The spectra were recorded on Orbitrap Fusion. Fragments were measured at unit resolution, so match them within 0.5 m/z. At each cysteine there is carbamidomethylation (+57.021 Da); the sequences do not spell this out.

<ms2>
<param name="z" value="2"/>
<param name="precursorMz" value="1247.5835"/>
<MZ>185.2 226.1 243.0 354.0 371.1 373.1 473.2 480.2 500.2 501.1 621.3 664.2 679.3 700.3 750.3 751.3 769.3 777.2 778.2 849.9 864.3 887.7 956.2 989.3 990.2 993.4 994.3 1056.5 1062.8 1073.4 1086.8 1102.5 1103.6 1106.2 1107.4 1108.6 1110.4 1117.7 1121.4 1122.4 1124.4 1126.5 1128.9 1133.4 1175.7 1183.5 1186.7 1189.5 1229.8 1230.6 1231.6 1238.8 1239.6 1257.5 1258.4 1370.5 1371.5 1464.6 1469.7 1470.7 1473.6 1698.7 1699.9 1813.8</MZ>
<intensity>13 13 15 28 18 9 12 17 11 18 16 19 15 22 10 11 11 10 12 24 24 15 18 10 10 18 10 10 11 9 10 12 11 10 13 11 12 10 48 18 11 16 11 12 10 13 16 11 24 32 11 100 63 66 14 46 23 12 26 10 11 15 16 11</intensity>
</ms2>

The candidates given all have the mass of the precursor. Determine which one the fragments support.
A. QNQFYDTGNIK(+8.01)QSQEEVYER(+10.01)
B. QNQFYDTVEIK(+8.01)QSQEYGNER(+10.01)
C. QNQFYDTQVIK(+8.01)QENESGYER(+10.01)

Best fit: C

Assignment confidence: near certain, 99%
Peak annotations:
* 1238.8 = precursor-H2O^2+
* 1257.5 = y10
* 1121.4 = y9
* 1370.5 = y11
* 354.0 = b3-NH3
* 1469.7 = y12
* 849.9 = y14^2+
* 864.3 = y7
* 1371.5 = y11 M+1
* 664.2 = b5-NH3
* 501.1 = b4-NH3
* 371.1 = b3
* 993.4 = y8
* 1122.4 = y9 M+1
* 1126.5 = y18^2+
* 621.3 = y5
* 1698.7 = y14
* 243.0 = b2
* 1258.4 = y10 M+1
* 185.2 = y1
* 1107.4 = b9-NH3
* 226.1 = b2-NH3
* 1183.5 = y19^2+
* 778.2 = b6-H2O
* 1124.4 = b9
* 751.3 = b12^2+
* 1813.8 = y15
* 1108.6 = b9-NH3 M+1
* 500.2 = b4-H2O
* 750.3 = y6
* 994.3 = y8 M+1
* 1470.7 = y12 M+1
* 1117.7 = y18-H2O^2+